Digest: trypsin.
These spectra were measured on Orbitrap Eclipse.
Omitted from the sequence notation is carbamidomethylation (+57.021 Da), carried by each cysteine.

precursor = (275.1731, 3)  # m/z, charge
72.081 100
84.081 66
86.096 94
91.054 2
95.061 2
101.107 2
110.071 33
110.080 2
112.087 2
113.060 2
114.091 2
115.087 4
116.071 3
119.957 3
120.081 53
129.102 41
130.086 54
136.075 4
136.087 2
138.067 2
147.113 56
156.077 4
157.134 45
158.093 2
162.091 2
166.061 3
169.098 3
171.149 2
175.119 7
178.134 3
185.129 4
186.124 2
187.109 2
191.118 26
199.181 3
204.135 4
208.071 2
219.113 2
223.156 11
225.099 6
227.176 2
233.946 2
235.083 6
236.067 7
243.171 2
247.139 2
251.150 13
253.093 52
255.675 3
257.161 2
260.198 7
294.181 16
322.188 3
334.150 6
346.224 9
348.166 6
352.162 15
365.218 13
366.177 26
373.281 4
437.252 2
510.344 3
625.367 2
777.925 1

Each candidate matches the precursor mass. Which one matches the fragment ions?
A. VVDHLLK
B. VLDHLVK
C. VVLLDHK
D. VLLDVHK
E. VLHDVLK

Answer: A (VVDHLLK).

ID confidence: secure
Fragment assignments: 72.081 (imm. V) | 84.081 (imm. K-NH3) | 86.096 (imm. L/I) | 101.107 (imm. K) | 110.071 (imm. H) | 129.102 (y1-H2O+) | 130.086 (y1-NH3+) | 147.113 (y1+) | 171.149 (a2+) | 199.181 (int LL-CO) | 223.156 (int HL-CO) | 225.099 (int DH-CO) | 227.176 (int LL) | 243.171 (y2-NH3+) | 251.150 (int HL) | 253.093 (int DH) | 255.675 (y4++) | 260.198 (y2+) | 352.162 (int VDH) | 366.177 (int DHL) | 373.281 (y3+) | 510.344 (y4+) | 625.367 (y5+)